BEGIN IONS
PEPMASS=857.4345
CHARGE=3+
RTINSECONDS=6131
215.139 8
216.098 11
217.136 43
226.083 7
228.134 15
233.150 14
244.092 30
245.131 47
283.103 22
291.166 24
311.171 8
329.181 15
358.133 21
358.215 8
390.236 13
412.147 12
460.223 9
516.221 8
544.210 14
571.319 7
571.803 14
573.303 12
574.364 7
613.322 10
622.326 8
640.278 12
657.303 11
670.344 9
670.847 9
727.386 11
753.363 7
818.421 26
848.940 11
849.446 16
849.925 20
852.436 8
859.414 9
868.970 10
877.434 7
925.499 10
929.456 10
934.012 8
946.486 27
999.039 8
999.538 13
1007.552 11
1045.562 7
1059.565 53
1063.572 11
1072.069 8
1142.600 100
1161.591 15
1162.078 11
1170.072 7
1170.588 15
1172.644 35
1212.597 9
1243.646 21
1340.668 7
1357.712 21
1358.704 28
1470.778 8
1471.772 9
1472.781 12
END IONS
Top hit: LESQQLRDQNWLLQSQLDEVK (confidence 90%)
Molecular formula: C111H180N32O38; Theoretical neutral mass: 2569.3136 Da; Precursor mass error: -12.4 ppm; Share of listed intensity explained: 20%; Precursor neutral mass: 2569.282 Da
Assigned peaks: 215.14 (a2), 818.42 (y7), 849.93 (y14-NH3++), 929.46 (y8-NH3), 946.49 (y8), 1059.57 (y9), 1172.64 (y10), 1212.60 (b10), 1472.78 (y12)

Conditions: This one is from Cricetulus griseus. Experimental condition: strain: CHO-K1 (monoclonal antibody producing); material: cells; medium: SFM-II; treatment: temperature shift to 31 °C. The proteins had been digested by trypsin. MS2 spectra: HCD, acquired on Orbitrap Eclipse.